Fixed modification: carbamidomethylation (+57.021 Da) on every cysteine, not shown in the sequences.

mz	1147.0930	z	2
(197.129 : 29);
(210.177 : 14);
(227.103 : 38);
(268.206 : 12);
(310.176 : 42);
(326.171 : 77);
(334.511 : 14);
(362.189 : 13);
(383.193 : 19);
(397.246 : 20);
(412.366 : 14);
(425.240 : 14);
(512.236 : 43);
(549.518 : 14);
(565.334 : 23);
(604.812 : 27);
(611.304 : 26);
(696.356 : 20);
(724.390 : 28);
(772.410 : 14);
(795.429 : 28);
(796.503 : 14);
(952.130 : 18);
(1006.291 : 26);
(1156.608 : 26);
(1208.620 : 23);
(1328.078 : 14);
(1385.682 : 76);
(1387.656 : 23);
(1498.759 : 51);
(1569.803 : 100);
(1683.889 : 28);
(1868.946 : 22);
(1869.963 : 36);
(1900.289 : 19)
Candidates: {"VPEVGEIAINDAFMLEAAIYK": "99%"}
Calculated mass: 2292.1712 Da | Error: +0.1 ppm | Share of listed intensity explained: 72% | Taxon: Saccharomyces cerevisiae | Measured neutral mass: 2292.171 Da
Assignments:
310.176: y(2)
565.334: y(5)
1156.608: y(10)
1385.682: y(12)
1498.759: y(13)
1569.803: y(14)
1868.946: y(17)
197.129: b(2)
326.171: b(3)
425.240: b(4)
611.304: b(6)
724.390: b(7)
795.429: b(8)
1208.620: b(12)
397.246: a(4)
227.103: int. PE
383.193: int. PEVG
512.236: int. PEVGE
1869.963: y(17) iso1

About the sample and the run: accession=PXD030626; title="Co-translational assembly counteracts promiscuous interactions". The sample was taken from Saccharomyces cerevisiae. Experimental condition: material: affinity pull-down eluate. Cleaved with trypsin. What were the spectra measured on? Orbitrap Fusion Lumos. Charge deconvolution was applied to those fragments whose charge was readable.